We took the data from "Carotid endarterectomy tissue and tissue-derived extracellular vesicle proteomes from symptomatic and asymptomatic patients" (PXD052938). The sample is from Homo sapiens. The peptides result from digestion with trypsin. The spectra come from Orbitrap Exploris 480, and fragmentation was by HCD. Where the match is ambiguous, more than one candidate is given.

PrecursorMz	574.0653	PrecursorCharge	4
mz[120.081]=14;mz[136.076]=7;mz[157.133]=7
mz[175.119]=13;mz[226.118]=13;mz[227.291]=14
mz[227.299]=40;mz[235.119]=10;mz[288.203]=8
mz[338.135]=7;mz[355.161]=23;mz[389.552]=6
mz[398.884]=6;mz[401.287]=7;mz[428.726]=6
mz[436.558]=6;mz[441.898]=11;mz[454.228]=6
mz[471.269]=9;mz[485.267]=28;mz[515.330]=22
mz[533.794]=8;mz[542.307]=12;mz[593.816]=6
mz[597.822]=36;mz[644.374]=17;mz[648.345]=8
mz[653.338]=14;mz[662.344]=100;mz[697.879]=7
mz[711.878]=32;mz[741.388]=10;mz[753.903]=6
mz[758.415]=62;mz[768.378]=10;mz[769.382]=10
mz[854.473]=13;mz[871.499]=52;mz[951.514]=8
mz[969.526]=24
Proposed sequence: HPIK[Carboxymethyl]HQGLPQEVLNENLLR
Match confidence: fair
Observed mass: 2292.232 Da
Peak labels:
mz[120.081]=14 unknown;mz[136.076]=7 unknown;mz[157.133]=7 unknown
mz[175.119]=13 y1;mz[226.118]=13 int. PQ;mz[227.291]=14 unknown
mz[227.299]=40 unknown;mz[235.119]=10 b2;mz[288.203]=8 y2
mz[338.135]=7 unknown;mz[355.161]=23 int. PQE;mz[389.552]=6 unknown
mz[398.884]=6 b10(3+);mz[401.287]=7 y3;mz[428.726]=6 b7(2+)
mz[436.558]=6 unknown;mz[441.898]=11 b11(3+);mz[454.228]=6 int. PQEV
mz[471.269]=9 unknown;mz[485.267]=28 b8(2+);mz[515.330]=22 y4
mz[533.794]=8 b9(2+);mz[542.307]=12 unknown;mz[593.816]=6 unknown
mz[597.822]=36 b10(2+);mz[644.374]=17 y5;mz[648.345]=8 unknown
mz[653.338]=14 b11-H2O(2+);mz[662.344]=100 b11(2+);mz[697.879]=7 unknown
mz[711.878]=32 b12(2+);mz[741.388]=10 y6-NH3;mz[753.903]=6 unknown
mz[758.415]=62 y6;mz[768.378]=10 unknown;mz[769.382]=10 unknown
mz[854.473]=13 y7-NH3;mz[871.499]=52 y7;mz[951.514]=8 b8-H2O
mz[969.526]=24 b8